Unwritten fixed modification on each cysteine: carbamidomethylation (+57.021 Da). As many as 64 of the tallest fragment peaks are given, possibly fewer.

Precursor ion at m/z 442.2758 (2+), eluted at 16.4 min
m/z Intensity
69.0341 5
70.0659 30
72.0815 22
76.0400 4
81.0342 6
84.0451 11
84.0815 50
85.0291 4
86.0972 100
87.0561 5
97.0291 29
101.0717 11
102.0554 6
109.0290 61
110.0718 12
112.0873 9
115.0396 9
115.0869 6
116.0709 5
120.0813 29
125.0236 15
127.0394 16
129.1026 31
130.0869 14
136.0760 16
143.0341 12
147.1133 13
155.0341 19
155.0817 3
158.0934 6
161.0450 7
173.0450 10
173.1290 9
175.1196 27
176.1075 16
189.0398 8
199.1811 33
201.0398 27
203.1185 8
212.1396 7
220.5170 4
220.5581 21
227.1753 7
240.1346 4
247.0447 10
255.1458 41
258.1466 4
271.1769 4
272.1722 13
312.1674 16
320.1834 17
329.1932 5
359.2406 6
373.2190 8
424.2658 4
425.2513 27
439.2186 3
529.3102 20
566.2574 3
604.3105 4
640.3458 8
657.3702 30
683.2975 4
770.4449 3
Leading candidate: LIQGVTPR
Match confidence: fairly high
Competing matches: none
Modified residues: none | Theoretical neutral mass: 882.5287 Da | Backbone bonds with an ion: 6 of 7 | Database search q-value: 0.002 | Species: Plasmodium falciparum | Observed mass: 882.537 Da
Assignments:
86.0972	imm. L/I
255.1458	y2-NH3
199.1811	a2
657.3702	y6
70.0659	imm. P
175.1196	y1
72.0815	imm. V
529.3102	y5
320.1834	y6-H2O(2+)
272.1722	y2
101.0717	imm. Q
84.0451	imm. Q-NH3
112.0873	imm. R-NH3
373.2190	y3
640.3458	y6-NH3
227.1753	b2
158.0934	y1-NH3
329.1932	y6(2+)
240.1346	internal-GVT-H2O
258.1466	internal-GVT
770.4449	y7

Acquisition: The material is from Plasmodium falciparum 3D7. Experimental condition: material: parasite lysate (asexual erythrocytic stages); genotype: GFP-expressing control; treatment: GFP-Trap immunoprecipitation; time: asynchronous culture; medium: RPMI 1640-albumax with human erythrocytes; extract: GFP-Trap eluate, in-gel tryptic digest. Proteins were digested with trypsin. Data were collected with HCD fragmentation on Q Exactive HF.